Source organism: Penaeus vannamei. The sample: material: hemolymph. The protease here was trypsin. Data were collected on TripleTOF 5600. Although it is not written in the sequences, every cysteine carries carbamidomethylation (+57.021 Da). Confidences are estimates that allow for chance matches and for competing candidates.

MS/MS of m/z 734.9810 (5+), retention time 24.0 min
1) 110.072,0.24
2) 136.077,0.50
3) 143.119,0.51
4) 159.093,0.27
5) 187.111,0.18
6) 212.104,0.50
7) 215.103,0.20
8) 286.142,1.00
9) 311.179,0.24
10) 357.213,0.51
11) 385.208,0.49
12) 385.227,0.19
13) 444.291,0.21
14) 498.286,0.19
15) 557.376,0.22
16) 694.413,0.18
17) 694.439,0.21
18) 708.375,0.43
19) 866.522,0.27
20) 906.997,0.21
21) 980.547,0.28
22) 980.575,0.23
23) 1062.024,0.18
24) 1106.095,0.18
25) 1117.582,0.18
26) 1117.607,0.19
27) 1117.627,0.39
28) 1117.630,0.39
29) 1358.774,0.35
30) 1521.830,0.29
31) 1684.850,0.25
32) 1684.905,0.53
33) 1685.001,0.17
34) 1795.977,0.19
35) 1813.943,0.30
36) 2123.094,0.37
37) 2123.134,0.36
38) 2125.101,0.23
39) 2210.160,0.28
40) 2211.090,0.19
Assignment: GIDVLGDVIESSLYSPNVQYYGALHNTAHIVLGR, strong
Chemical formula: C165H256N44O51 | Calculated monoisotopic mass: 3669.8791 Da | Precursor mass error: -2.9 ppm | Backbone bonds with an ion: 15 of 33 | Neutral mass: 3669.869 Da | Residues the ladder does not order: G1-D3, G6-Y14, P16-V18, G22-L24, T27-A28, V31-R34
Peak identities: imm. H (110.072), imm. Y (136.077), a2 (143.119), int. DV-CO (187.111), int. PN (212.104), int. DV (215.103), b3 (286.142), a4 (357.213), b4 (385.208), y4 (444.291), b5 (498.286), y5 (557.376), y6 (694.439), y19³⁺ (708.375), y8 (866.522), y16²⁺ (906.997), y9 (980.575), y10 (1117.627), y13 (1358.774), y14 (1521.830), y31-NH3²⁺ (1684.850), y15 (1684.905), y16-NH3 (1795.977), y19 (2123.134), y20 (2210.160)